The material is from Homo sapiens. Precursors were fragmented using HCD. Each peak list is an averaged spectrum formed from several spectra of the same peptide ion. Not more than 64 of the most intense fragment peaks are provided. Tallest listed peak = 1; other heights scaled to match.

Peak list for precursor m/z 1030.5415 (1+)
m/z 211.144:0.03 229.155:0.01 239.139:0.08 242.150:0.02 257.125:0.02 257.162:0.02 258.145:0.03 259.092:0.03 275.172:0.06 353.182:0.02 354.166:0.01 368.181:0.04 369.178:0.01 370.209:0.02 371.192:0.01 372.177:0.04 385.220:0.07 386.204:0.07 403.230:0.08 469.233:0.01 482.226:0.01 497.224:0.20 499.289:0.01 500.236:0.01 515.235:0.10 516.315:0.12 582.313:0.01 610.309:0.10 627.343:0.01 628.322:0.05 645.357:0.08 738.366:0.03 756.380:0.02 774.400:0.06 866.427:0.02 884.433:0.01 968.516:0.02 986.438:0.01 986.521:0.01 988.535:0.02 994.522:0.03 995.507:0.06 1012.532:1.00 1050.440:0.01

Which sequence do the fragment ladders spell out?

Precursor (1+) at m/z 1030.5415: neutral mass 1029.534 Da.

y ladder from the C-terminus, baseline water + proton = 19.018:
y2 275.172: +256.154 = a mass that would fit K + Q
y3 403.230: +128.058 = Q
y4 516.315: +113.085 = L/I
y5 645.357: +129.042 = E
y6 774.400: +129.043 = E
What is left from the last y ion to MH+: 256.14 = a mass that would fit K + Q

b ladder, starting at 1.007 for a proton, read from the N-terminus:
b? 515.235: +514.228 = a gap, left open
b? 628.322: +113.087 = L/I
b? 756.380: +128.058 = Q
b? 884.433: +128.053 = Q
From the end of the b ladder to the whole peptide (MH+, less water): 128.10 = K

Sequence with mass gaps: (256.14 Da)EELQQK. L is written for L/I.

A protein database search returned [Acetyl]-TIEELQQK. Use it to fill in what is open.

Gap 256.14 -> [Acetyl]-TI (256.142)
The peptide's calculated mass is 1029.534 Da.

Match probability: 99%
Fragment annotation: 275.17 is y2, 403.23 is y3, 516.32 is y4, 645.36 is y5, 774.40 is y6, 515.24 is b4, 628.32 is b5, 756.38 is b6, 884.43 is b7, 257.16 is y2-H2O, 385.22 is y3-H2O, 499.29 is y4-NH3, 627.34 is y5-H2O, 497.22 is b4-H2O, 610.31 is b5-H2O, 738.37 is b6-H2O, 866.43 is b7-H2O, 229.16 is a2, 1012.53 is parent-H2O, 242.15 is internal-LQ, 257.13 is internal-QQ, 259.09 is internal-EE, 353.18 is internal-ELQ-H2O, 354.17 is internal-IEE-H2O, 370.21 is internal-LQQ, 371.19 is internal-ELQ, 372.18 is internal-IEE, 500.24 is internal-EELQ